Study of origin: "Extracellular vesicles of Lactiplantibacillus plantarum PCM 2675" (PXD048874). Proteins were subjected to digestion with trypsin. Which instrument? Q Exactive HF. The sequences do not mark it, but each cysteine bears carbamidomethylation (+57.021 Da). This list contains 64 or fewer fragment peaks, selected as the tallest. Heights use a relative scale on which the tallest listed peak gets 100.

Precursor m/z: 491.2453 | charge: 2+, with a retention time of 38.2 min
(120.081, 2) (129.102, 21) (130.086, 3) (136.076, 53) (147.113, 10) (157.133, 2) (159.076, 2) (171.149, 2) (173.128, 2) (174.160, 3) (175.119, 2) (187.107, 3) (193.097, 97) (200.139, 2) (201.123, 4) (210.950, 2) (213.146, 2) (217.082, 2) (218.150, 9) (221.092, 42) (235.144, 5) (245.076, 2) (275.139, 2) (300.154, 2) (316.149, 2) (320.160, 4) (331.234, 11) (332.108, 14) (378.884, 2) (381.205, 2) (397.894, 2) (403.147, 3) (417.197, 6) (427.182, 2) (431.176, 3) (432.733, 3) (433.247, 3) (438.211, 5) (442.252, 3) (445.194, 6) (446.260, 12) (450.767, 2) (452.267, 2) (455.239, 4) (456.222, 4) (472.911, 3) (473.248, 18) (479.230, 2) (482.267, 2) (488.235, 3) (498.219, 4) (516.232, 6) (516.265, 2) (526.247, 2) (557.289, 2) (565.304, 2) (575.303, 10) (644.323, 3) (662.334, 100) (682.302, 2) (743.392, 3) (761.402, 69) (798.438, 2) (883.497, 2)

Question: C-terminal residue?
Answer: K (lysine).

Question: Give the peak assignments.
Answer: 147.113 is y1 +K; 218.150 is y2 +A; 331.234 is y3 +L; 446.260 is y4 +D; 575.303 is y5 +E; 662.334 is y6 +S; 761.402 is y7 +V; 381.205 is y7^2+; 221.092 is b2 +GY; 320.160 is b3 +V; 129.102 is y1-18; 130.086 is y1-17; 200.139 is y2-18; 201.123 is y2-17; 557.289 is y5-18; 644.323 is y6-18; 743.392 is y7-18; 193.097 is a2; 187.107 is int(VS); 217.082 is int(SE); 245.076 is int(ED); 300.154 is int(DLA); 316.149 is int(VSE); 332.108 is int(SED); 431.176 is int(VSED); 445.194 is int(SEDL); 136.076 is imm Y

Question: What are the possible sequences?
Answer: GYVSEDLAK (fairly high, 90%)